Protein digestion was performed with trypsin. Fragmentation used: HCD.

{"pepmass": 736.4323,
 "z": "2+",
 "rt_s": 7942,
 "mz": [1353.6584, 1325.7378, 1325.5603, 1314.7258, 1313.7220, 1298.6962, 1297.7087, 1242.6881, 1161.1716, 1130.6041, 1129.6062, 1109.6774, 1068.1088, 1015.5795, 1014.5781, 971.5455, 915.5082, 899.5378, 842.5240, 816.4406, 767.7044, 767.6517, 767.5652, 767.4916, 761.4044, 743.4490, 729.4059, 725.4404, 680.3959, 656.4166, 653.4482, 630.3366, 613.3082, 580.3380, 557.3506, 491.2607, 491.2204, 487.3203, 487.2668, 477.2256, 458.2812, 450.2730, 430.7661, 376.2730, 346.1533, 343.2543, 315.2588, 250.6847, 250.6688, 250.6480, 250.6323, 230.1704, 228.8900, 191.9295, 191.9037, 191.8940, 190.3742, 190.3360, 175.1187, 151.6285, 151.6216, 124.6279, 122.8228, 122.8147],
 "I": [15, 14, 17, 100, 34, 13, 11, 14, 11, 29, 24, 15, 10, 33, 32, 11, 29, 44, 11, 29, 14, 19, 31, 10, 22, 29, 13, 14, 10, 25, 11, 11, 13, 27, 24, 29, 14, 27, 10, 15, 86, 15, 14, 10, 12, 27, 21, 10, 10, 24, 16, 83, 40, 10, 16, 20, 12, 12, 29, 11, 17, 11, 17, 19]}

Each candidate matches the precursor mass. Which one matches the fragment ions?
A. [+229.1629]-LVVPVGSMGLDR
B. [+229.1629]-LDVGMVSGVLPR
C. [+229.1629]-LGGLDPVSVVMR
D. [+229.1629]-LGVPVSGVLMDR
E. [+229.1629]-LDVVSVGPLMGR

The answer is E, [+229.1629]-LDVVSVGPLMGR. Matches among the b and y ions: 3 for A, 7 for B, 4 for C, 4 for D and 15 for E.

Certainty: 0.99
Peak identities:
175.1187,y_1
230.1704,cleaved tag
315.2588,a_1
343.2543,b_1
346.1533,y_3-17
458.2812,b_2
557.3506,b_3
613.3082,y_6-17
630.3366,y_6
656.4166,b_4
725.4404,b_5-18
729.4059,y_7
743.4490,b_5
816.4406,y_8
842.5240,b_6
899.5378,b_7
915.5082,y_9
1014.5781,y_10
1015.5795,y_10 iso1
1109.6774,b_9
1129.6062,y_11
1130.6041,y_11 iso1